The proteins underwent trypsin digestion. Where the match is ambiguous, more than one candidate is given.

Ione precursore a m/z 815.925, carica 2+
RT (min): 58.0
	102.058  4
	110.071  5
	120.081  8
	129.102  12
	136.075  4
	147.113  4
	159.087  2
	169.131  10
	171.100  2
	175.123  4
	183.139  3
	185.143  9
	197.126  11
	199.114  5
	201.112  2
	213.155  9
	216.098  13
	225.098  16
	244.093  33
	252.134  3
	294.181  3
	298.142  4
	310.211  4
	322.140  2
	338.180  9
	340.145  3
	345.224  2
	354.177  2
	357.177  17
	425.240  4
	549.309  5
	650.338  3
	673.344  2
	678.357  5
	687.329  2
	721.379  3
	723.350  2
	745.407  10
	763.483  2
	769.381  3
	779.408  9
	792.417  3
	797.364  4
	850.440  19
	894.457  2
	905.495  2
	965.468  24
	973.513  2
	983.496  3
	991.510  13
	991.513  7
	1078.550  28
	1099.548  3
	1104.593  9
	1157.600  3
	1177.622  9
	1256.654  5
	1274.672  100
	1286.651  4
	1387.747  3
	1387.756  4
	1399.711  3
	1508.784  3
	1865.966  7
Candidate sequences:
#1 NELPVLDATEFNLR	very strong, 99%
PTMs: none
Backbone bonds with an ion: 9 of 13
Stretches of unproven order: N1-E2, F11-R14
Assigned peaks: 1274.672 (y11) | 244.093 (b2) | 1078.550 (y9) | 965.468 (y8) | 850.440 (y7) | 357.177 (b3) | 216.098 (a2) | 197.126 (int. PV) | 779.408 (y6) | 1177.622 (y10) | 120.081 (immonium F) | 549.309 (y4) | 678.357 (y5) | 1256.654 (y11-H2O) | 310.211 (int. LPV) | 1387.756 (y12) | 425.240 (int. PVLD)